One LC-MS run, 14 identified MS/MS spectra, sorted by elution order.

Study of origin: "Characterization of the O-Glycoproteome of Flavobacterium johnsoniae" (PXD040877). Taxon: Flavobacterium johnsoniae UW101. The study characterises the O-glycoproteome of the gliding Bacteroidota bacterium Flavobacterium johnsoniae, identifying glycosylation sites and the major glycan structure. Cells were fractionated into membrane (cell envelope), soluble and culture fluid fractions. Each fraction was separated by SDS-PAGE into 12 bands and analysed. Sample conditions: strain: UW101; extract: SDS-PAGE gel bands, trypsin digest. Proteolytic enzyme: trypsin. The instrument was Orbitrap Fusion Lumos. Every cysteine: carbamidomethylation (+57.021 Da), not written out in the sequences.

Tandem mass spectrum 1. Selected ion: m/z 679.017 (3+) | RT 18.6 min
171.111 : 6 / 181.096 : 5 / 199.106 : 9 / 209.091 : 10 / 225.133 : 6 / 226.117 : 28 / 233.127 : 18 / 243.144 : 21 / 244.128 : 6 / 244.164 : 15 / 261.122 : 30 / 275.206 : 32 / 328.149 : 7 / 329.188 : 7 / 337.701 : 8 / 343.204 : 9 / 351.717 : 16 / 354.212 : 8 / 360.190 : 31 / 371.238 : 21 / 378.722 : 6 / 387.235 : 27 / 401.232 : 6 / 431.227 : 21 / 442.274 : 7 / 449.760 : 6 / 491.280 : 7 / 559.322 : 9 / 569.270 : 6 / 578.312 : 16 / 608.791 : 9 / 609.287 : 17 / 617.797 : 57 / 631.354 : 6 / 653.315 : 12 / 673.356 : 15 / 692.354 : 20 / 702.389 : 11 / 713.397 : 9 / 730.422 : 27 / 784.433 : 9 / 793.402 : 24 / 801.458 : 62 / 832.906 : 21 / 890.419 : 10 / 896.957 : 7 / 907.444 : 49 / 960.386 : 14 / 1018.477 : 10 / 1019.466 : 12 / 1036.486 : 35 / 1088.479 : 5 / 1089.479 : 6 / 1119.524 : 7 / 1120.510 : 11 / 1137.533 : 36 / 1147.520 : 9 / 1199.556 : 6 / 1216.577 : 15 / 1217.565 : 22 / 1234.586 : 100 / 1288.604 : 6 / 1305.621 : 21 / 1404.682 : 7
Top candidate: KNKPYVAPTENTNSTDKK
Conf.: 0.99
Could also be: -
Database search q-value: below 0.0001; Protein's organism: Flavobacterium johnsoniae; Residues the ladder does not order: K1-N2, P4-Y5, T15-D16
Identified fragments: y2 = 275.206, y4 = 491.280, y5 = 578.312, y6 = 692.354, y7 = 793.402, y8 = 907.444, y9 = 1036.486, y10 = 1137.533, y10^2+ = 569.270, y11 = 1234.586, y11^2+ = 617.797, y12 = 1305.621, y12^2+ = 653.315, y13 = 1404.682, y15^2+ = 832.906, y16^2+ = 896.957, b2 = 243.144, b3 = 371.238, b5 = 631.354, b6 = 730.422, b7 = 801.458, b7^2+ = 401.232, b8^2+ = 449.760, y8-17 = 890.419, y9-18 = 1018.477, y9-17 = 1019.466, y10-18 = 1119.524, y10-17 = 1120.510, y11-18 = 1216.577, y11-17 = 1217.565, y11-18^2+ = 608.791, y11-17^2+ = 609.287, y12-17 = 1288.604, b2-18 = 225.133, b2-17 = 226.117, b3-17 = 354.212, b6-17 = 713.397, b7-17 = 784.433, internal VA = 171.111, internal PT-18 = 181.096, internal PT = 199.106, internal PY-28 = 233.127, internal DK = 244.128, internal PY = 261.122, internal PTE = 328.149, internal PYV = 360.190, internal PYVA = 431.227

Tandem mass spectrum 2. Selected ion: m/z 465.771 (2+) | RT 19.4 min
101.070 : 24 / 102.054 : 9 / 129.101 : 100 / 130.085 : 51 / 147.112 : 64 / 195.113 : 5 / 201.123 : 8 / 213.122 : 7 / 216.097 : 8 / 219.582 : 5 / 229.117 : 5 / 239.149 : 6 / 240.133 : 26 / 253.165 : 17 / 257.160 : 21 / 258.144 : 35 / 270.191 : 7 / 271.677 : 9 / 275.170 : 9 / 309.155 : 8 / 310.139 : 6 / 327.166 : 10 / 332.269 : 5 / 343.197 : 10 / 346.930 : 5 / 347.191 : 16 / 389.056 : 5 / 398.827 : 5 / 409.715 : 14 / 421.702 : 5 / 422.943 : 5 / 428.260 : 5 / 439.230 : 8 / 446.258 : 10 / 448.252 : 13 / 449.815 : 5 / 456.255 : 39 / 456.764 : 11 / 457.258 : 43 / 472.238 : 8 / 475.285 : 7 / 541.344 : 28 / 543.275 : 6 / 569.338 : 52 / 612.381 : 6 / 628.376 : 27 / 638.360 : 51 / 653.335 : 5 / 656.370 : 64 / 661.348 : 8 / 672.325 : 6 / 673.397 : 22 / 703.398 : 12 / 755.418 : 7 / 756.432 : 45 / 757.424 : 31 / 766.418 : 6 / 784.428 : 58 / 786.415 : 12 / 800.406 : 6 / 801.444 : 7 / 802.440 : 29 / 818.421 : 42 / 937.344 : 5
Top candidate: LRGELSQK
Conf.: 0.98
Could also be: -
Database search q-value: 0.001; Protein's organism: Flavobacterium johnsoniae; Residues the ladder does not order: L1-R2, G3-E4
Identified fragments: y1 = 147.112, y2 = 275.170, y4 = 475.285, y6 = 661.348, b2 = 270.191, b4 = 456.255, b5 = 569.338, b6 = 656.370, b7 = 784.428, y1-18 = 129.101, y1-17 = 130.085, y2-18 = 257.160, y2-17 = 258.144, b2-17 = 253.165, b4-17 = 439.230, b6-18 = 638.360, b7-18 = 766.418, a4 = 428.260, a5 = 541.344, a6 = 628.376, a7 = 756.432, p-18^2+ = 456.764, p-17^2+ = 457.258, internal LS = 201.123, internal SQ = 216.097, imm Q = 101.070, imm E = 102.054

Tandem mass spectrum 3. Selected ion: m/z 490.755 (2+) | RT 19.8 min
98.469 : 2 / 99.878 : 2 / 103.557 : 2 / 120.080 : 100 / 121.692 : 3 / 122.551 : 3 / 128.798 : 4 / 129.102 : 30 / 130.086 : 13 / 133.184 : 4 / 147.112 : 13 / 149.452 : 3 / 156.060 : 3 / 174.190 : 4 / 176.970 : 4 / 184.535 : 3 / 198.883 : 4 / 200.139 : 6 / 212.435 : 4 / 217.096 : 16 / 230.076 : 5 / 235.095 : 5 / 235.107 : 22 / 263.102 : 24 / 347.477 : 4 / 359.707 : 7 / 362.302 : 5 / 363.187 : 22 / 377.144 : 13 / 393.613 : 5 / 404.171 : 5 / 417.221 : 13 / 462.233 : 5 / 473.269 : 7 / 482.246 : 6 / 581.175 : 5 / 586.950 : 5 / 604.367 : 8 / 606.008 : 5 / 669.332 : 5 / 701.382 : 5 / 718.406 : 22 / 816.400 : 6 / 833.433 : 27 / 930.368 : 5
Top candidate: FDNIKSEK
Conf.: 0.98
Could also be: -
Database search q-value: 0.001; Protein's organism: Flavobacterium johnsoniae; Residues the ladder does not order: I4-K5, S6-E7
Identified fragments: y1 = 147.112, y3 = 363.187, y5 = 604.367, y6 = 718.406, y6^2+ = 359.707, y7 = 833.433, y7^2+ = 417.221, b2 = 263.102, b3 = 377.144, y1-18 = 129.102, y1-17 = 130.086, y4-18 = 473.269, y6-17 = 701.382, a2 = 235.107, p-17^2+ = 482.246, internal DN = 230.076, imm F = 120.080

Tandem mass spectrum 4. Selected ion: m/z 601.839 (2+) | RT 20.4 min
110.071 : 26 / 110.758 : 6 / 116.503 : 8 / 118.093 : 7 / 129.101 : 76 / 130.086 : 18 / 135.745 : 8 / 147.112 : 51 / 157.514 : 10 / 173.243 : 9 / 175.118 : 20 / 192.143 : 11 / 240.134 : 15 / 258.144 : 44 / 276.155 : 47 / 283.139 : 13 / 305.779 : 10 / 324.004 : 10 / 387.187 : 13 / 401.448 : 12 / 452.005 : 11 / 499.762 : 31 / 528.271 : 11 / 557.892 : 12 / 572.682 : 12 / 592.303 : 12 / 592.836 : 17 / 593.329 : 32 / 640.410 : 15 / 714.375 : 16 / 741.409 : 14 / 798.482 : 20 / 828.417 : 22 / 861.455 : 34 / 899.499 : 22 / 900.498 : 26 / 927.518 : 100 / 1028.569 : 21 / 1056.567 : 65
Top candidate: RKEILSAEEK
Conf.: 0.90
Could also be: -
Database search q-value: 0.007; Protein's organism: Flavobacterium johnsoniae; Residues the ladder does not order: R1-L5, S6-A7
Identified fragments: y1 = 147.112, y2 = 276.155, b5 = 640.410, b7 = 798.482, b8 = 927.518, b9 = 1056.567, y1-18 = 129.101, y1-17 = 130.086, y2-18 = 258.144, y3-18 = 387.187, y9-18 = 1028.569, p-18^2+ = 592.836, p-17^2+ = 593.329

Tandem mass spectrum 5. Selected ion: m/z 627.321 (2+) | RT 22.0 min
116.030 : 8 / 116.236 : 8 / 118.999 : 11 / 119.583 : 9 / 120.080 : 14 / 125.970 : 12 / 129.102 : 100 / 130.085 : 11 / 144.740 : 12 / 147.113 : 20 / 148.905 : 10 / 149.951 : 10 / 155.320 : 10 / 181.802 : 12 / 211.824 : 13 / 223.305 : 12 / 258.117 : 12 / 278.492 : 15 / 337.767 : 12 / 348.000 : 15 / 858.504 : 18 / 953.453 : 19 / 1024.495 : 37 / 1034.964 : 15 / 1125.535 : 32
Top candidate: KTASTENEFVK
Conf.: 0.90
Could also be: -
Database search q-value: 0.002; Protein's organism: Flavobacterium johnsoniae; Residues the ladder does not order: S4-V10
Identified fragments: y1 = 147.113, y8 = 953.453, y9 = 1024.495, y10 = 1125.535, y1-18 = 129.102, y1-17 = 130.085, imm F = 120.080

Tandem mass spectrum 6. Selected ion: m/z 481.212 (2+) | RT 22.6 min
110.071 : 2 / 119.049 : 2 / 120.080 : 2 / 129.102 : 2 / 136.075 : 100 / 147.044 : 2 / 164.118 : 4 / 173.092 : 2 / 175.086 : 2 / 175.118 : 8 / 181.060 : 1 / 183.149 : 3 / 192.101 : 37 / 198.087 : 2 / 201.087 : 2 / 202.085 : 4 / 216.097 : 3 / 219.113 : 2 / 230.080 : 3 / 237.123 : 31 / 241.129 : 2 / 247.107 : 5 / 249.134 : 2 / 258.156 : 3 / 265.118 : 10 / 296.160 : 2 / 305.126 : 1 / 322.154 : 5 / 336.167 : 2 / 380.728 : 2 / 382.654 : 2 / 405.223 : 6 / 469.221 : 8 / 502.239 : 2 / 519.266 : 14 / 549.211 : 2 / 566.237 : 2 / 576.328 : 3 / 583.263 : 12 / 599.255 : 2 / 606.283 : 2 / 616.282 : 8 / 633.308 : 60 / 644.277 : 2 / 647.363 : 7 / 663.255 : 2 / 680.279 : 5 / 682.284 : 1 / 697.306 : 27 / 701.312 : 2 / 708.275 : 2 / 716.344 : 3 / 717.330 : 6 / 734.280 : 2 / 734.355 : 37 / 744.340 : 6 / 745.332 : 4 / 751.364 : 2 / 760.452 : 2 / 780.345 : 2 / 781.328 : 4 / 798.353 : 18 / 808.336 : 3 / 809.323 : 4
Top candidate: YTNNFM[+15.9949]R
Conf.: 0.99
Could also be: -
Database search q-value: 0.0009; Protein's organism: Flavobacterium johnsoniae; Residues the ladder does not order: none
Identified fragments: y1 = 175.118, y2 = 322.154, y3 = 469.221, y4 = 583.263, y5 = 697.306, y6 = 798.353, b2 = 265.118, y2-64 = 258.156, y2-17 = 305.126, y3-64 = 405.223, y4-64 = 519.266, y4-17 = 566.237, y5-64 = 633.308, y5-17 = 680.279, y6-64 = 734.355, y6-18 = 780.345, y6-17 = 781.328, b2-18 = 247.107, a2 = 237.123, internal TN-18 = 198.087, internal TN = 216.097, imm F = 120.080, imm Y = 136.075

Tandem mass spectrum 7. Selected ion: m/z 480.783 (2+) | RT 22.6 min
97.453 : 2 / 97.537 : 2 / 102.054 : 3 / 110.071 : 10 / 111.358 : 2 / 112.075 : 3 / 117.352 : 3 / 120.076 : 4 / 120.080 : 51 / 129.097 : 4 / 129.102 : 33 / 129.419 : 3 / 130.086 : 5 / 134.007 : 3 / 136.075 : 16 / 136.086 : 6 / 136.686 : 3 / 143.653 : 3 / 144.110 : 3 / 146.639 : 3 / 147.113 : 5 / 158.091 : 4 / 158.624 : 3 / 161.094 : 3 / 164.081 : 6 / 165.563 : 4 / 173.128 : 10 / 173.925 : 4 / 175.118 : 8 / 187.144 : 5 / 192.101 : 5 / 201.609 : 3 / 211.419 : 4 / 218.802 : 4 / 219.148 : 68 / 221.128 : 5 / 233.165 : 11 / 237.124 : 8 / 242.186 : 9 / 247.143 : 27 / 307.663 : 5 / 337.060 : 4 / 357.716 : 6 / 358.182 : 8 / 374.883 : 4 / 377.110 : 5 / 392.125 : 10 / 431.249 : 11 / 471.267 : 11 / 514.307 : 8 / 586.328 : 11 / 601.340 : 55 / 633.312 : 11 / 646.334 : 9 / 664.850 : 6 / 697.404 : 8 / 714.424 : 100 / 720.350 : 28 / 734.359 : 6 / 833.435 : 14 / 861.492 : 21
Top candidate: VFLSNRPK
Conf.: 0.98
Could also be: -
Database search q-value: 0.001; Protein's organism: Flavobacterium johnsoniae; Residues the ladder does not order: N5-P7
Identified fragments: y1 = 147.113, y4 = 514.307, y5 = 601.340, y6 = 714.424, y6^2+ = 357.716, y7 = 861.492, y7^2+ = 431.249, b2 = 247.143, y1-18 = 129.102, y1-17 = 130.086, y6-17 = 697.404, a2 = 219.148, internal SNR = 358.182, internal LSNR = 471.267, imm F = 120.080

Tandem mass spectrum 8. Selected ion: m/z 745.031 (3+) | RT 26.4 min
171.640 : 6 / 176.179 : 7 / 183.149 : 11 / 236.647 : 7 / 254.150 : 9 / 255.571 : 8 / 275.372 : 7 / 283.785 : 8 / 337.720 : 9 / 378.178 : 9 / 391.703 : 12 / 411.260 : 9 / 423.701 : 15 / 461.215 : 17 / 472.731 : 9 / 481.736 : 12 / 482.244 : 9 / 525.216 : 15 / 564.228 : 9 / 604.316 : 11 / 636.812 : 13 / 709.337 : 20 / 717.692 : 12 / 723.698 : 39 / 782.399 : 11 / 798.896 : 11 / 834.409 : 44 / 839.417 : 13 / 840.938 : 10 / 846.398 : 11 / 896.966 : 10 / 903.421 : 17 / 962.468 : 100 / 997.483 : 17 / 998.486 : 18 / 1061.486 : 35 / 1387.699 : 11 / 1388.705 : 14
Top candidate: ASIYRQDQPLGTGHAIM[+15.9949]CAK
Conf.: 0.90
Could also be: -
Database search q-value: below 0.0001; Protein's organism: Flavobacterium johnsoniae; Residues the ladder does not order: A1-D7, P9-L10, G11-T12, A15-I16, C18-K20
Identified fragments: y3 = 378.178, y4 = 525.216, y6 = 709.337, y7 = 846.398, y7^2+ = 423.701, y8 = 903.421, y10 = 1061.486, b7 = 834.409, b8 = 962.468, b8^2+ = 481.736, b13 = 1387.699, y4-64 = 461.215, y7-64 = 782.399, y7-64^2+ = 391.703, y8-64 = 839.417, y10-64 = 997.483, b3-18 = 254.150, b8-18^2+ = 472.731, p-64^3+ = 723.698, y10-64 isotope = 998.486, b13 isotope = 1388.705

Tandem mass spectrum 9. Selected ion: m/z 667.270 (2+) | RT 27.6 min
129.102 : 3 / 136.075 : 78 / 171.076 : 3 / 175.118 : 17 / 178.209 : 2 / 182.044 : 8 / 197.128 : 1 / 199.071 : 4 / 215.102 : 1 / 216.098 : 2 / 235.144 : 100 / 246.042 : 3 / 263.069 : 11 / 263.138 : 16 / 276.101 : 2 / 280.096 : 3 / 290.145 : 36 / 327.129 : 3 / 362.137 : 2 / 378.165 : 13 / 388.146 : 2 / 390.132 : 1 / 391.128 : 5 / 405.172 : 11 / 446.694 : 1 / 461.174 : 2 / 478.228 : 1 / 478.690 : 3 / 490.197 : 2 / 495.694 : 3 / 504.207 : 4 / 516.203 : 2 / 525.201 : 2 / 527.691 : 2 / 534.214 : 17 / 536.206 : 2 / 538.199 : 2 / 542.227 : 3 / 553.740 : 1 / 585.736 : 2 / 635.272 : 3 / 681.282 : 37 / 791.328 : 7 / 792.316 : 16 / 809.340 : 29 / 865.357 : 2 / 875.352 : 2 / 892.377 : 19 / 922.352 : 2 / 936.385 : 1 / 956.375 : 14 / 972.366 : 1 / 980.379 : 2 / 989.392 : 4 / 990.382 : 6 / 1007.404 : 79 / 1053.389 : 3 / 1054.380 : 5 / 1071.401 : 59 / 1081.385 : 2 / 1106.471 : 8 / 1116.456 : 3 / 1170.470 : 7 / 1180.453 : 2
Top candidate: YVDM[+15.9949]QFEDDR
Conf.: 0.99
Could also be: -
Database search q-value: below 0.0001; Protein's organism: Flavobacterium johnsoniae; Residues the ladder does not order: none
Identified fragments: y1 = 175.118, y2 = 290.145, y3 = 405.172, y4 = 534.214, y5 = 681.282, y6 = 809.340, y7 = 956.375, y7^2+ = 478.690, y8 = 1071.401, y8^2+ = 536.206, y9 = 1170.470, y9^2+ = 585.736, b2 = 263.138, b3 = 378.165, b4 = 525.201, y3-17 = 388.146, y4-18 = 516.203, y6-18 = 791.328, y6-17 = 792.316, y7-64 = 892.377, y7-64^2+ = 446.694, y8-64 = 1007.404, y8-18 = 1053.389, y8-17 = 1054.380, y8-64^2+ = 504.207, y8-17^2+ = 527.691, y9-64 = 1106.471, y9-64^2+ = 553.740, a2 = 235.144, p-64^2+ = 635.272, internal VD = 215.102, internal DM[+15.9949] = 263.069, internal M[+15.9949]Q = 276.101, internal VDM[+15.9949] = 362.137, internal DM[+15.9949]Q = 391.128, internal VDM[+15.9949]Q = 490.197, internal DM[+15.9949]QF = 538.199, imm Y = 136.075

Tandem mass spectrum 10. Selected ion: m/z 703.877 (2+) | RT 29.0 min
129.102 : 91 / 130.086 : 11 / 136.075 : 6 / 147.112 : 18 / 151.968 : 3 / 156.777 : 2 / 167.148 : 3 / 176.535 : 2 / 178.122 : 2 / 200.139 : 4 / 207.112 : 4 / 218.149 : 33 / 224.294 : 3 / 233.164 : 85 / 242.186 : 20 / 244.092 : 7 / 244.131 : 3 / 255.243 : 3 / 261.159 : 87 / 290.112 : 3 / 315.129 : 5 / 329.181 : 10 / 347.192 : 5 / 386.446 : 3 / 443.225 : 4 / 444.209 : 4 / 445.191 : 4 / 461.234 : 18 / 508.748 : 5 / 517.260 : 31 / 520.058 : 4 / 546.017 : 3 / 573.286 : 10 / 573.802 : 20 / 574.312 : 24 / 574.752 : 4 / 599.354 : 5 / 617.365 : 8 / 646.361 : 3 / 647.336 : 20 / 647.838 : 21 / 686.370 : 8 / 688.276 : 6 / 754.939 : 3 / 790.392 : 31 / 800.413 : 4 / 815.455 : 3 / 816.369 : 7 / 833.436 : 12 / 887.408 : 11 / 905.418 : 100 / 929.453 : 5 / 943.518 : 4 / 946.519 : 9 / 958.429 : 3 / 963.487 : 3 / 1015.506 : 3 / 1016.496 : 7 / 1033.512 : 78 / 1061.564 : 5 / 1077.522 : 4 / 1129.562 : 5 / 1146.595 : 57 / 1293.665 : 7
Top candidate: IFLKDSEINEAK
Conf.: 0.99
Could also be: -
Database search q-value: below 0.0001; Protein's organism: Flavobacterium johnsoniae; Residues the ladder does not order: S6-E7
Identified fragments: y1 = 147.112, y2 = 218.149, y3 = 347.192, y4 = 461.234, y7 = 790.392, y8 = 905.418, y9 = 1033.512, y9^2+ = 517.260, y10 = 1146.595, y10^2+ = 573.802, y11 = 1293.665, y11^2+ = 647.336, b2 = 261.159, b5 = 617.365, b7 = 833.436, b8 = 946.519, y1-18 = 129.102, y1-17 = 130.086, y2-18 = 200.139, y3-18 = 329.181, y4-18 = 443.225, y4-17 = 444.209, y8-18 = 887.408, y9-18 = 1015.506, y9-17 = 1016.496, y9-17^2+ = 508.748, y10-17 = 1129.562, b5-18 = 599.354, a2 = 233.164, internal LK = 242.186, internal NE = 244.092, internal KD = 244.131, internal NEA = 315.129, internal DSEI = 445.191, y11^2+ isotope = 647.838

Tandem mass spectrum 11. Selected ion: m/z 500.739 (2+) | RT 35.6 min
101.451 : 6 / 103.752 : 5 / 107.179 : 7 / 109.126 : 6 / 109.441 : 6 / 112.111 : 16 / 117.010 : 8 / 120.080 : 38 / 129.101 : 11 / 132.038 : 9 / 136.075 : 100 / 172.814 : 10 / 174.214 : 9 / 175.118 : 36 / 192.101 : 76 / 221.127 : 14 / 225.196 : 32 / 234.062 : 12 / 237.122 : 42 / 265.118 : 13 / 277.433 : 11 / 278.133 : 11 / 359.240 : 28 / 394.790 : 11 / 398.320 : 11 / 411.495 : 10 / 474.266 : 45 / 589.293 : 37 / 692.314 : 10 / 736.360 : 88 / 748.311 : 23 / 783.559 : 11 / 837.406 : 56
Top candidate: YTFDDLAR
Conf.: 0.99
Could also be: -
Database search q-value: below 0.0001; Protein's organism: Flavobacterium johnsoniae; Residues the ladder does not order: L6-A7
Identified fragments: y1 = 175.118, y3 = 359.240, y4 = 474.266, y5 = 589.293, y6 = 736.360, y7 = 837.406, b2 = 265.118, a2 = 237.122, imm F = 120.080, imm Y = 136.075

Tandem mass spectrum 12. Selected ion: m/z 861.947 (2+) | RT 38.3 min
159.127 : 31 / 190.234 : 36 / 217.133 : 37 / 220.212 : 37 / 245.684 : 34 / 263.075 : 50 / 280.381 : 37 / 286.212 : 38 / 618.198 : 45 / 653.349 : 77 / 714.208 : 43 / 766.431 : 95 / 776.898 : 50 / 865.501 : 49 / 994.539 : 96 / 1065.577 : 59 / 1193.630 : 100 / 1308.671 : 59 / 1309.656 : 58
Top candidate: GIPFDQAEVLVQHNR
Conf.: 0.99
Could also be: -
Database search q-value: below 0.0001; Protein's organism: Flavobacterium johnsoniae; Residues the ladder does not order: G1-I2, P3-F4, V11-R15
Identified fragments: y5 = 653.349, y6 = 766.431, y7 = 865.501, y8 = 994.539, y9 = 1065.577, y10 = 1193.630, y11 = 1308.671, y13^2+ = 776.898

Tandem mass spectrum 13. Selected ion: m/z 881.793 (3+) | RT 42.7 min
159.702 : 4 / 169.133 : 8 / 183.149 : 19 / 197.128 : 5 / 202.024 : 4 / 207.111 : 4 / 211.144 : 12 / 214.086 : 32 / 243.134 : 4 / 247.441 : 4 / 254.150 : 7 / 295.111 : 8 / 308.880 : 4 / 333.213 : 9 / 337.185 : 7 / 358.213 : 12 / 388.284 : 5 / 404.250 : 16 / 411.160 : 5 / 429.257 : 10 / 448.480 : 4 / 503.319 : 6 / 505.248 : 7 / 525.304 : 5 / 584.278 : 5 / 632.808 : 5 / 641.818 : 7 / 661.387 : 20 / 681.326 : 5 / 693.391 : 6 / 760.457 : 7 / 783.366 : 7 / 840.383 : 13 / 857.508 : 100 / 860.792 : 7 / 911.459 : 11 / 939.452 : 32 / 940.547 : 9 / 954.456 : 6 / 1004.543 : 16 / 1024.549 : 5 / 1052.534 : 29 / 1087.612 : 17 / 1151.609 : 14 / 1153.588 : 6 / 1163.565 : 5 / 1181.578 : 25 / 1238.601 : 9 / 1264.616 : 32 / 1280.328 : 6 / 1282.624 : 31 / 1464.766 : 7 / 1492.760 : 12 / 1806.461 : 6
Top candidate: AGSITTDHGVIETPIFM[+15.9949]PVGTVASVK
Conf.: 0.99
Could also be: -
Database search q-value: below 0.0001; Protein's organism: Flavobacterium johnsoniae; Residues the ladder does not order: A1-H8, P14-I15, G20-T21, S24-K26
Identified fragments: y3 = 333.213, y4 = 404.250, y5 = 503.319, y7 = 661.387, y8 = 760.457, y9 = 857.508, y9^2+ = 429.257, y10 = 1004.543, y11 = 1151.609, b8 = 783.366, b9 = 840.383, b10 = 939.452, b11 = 1052.534, b12 = 1181.578, b13 = 1282.624, b13^2+ = 641.818, b15 = 1492.760, y10-64 = 940.547, y11-64 = 1087.612, b12-18 = 1163.565, b13-18 = 1264.616, b13-18^2+ = 632.808, a10 = 911.459, a12 = 1153.588, a15 = 1464.766, internal PV-28 = 169.133, internal PI-28 = 183.149, internal PV = 197.128, internal PI = 211.144, internal IE = 243.134, internal PVG = 254.150, internal FM[+15.9949] = 295.111, internal PIF = 358.213, internal TDHG = 411.160, internal PIFM[+15.9949] = 505.248, internal PVGTVA = 525.304

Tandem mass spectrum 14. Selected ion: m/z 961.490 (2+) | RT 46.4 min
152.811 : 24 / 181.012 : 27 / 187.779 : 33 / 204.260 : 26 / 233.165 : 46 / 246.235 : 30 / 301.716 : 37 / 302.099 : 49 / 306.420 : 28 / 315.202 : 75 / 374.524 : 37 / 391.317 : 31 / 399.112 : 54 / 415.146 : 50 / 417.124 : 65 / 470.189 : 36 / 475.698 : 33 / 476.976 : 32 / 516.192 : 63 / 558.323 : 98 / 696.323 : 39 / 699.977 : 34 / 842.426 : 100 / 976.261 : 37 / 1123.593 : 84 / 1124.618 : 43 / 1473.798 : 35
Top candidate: DGEDVVIAPAIPDSDIPAK
Conf.: 0.90
Could also be: -
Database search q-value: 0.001; Protein's organism: Flavobacterium johnsoniae; Residues the ladder does not order: D1-E3, V6-A8, P9-I11, P12-I16, P17-K19
Identified fragments: y3 = 315.202, y8 = 842.426, y11 = 1123.593, b3 = 302.099, b4 = 417.124, b5 = 516.192, b4-18 = 399.112, internal PDSD = 415.146